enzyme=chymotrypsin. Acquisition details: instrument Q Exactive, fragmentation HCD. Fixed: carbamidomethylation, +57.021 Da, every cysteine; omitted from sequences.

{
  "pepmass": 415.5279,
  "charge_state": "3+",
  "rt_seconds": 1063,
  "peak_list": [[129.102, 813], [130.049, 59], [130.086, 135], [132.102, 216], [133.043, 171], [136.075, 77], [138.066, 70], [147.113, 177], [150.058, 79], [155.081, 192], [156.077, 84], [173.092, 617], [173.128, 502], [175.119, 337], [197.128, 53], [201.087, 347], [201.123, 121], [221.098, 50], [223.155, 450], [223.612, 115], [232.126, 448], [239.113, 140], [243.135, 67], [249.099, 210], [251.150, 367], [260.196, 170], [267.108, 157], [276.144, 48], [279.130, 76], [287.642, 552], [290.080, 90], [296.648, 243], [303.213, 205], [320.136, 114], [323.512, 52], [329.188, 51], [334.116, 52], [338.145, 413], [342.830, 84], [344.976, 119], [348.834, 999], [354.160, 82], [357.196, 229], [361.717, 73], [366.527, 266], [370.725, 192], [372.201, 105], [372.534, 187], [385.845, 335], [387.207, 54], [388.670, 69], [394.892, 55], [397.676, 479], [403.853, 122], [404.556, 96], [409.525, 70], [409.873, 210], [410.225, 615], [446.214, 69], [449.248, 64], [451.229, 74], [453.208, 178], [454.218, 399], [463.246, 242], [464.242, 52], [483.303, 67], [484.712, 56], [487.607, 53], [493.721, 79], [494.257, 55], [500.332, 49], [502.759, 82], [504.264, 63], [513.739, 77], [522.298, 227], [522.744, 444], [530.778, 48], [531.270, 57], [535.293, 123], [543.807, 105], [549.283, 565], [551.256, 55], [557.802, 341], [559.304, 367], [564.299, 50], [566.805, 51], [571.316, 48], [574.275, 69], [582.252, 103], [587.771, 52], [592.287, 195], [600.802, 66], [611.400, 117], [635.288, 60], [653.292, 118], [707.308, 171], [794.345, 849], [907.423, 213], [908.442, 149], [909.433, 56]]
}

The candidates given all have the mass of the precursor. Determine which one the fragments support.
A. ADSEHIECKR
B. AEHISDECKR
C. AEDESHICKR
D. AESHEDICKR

AEHISDECKR, listed as B.

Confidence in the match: firm, 99%
Identified fragments: y8^3+ = 348.834, y6 = 794.345, a2 = 173.092, y4-H2O^2+ = 287.642, y6^2+ = 397.676, y3^2+ = 232.126, y8^2+ = 522.744, b3 = 338.145, y7^2+ = 454.218, b2 = 201.087, y1 = 175.119, y4^2+ = 296.648, y3 = 463.246, y7 = 907.423, y2 = 303.213, y4 = 592.287, internal-HISD = 453.208, Imm-C(cam) = 133.043, y5 = 707.308, b6 = 653.292, y3-NH3^2+ = 223.612, b3-H2O = 320.136, y5^2+ = 354.160, y8-H2O^2+ = 513.739, b4 = 451.229, precursor-H2O^3+ = 409.525, y4-H2O = 574.275, y3-NH3 = 446.214, y6-H2O^2+ = 388.670